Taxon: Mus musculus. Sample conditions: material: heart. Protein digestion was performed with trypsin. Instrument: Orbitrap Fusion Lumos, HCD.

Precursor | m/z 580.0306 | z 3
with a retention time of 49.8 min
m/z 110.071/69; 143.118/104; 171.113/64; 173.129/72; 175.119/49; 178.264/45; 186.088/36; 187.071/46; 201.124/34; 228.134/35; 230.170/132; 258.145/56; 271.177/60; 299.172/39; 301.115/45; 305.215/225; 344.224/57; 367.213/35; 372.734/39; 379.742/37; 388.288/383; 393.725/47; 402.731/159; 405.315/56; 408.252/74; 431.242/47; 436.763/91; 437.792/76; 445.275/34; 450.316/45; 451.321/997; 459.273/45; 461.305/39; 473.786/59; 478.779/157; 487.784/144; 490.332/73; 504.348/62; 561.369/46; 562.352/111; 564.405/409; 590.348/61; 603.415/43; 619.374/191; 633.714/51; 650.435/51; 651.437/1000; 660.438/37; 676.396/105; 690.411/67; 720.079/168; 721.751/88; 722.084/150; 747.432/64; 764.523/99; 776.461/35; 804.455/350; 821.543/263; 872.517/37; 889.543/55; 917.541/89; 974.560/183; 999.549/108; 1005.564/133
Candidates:
- K(+304.21)ADAGGLGISIK(+304.21) (strong)
Mass error: +3.1 ppm
Explained intensity: 66%
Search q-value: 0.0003
From protein: Alpha-1-syntrophin (Snta1, Q61234)
Protein positions: 86-97
Protein's organism: Mus musculus
Stretches of unproven order: K1-A2
Assignments: 143.118 internal-GL-CO, 171.113 internal-GL, 173.129 internal-IS-CO, 186.088 internal-AGG, 187.071 internal-AD, 201.124 internal-IS, 228.134 internal-GGL, 258.145 internal-GIS, 299.172 internal-AGGL, 301.115 internal-DAGG, 305.215 tag ion, 393.725 b(6)-H2O^2, 402.731 b(6)^2, 405.315 a(1), 451.321 y(1), 459.273 b(7)^2, 478.779 b(8)-H2O^2, 487.784 b(8)^2, 504.348 b(2), 564.405 y(2), 619.374 b(3), 651.437 y(3), 690.411 b(4), 747.432 b(5), 764.523 y(4), 776.461 a(6), 804.455 b(6), 821.543 y(5), 889.543 a(7), 917.541 b(7), 974.560 b(8)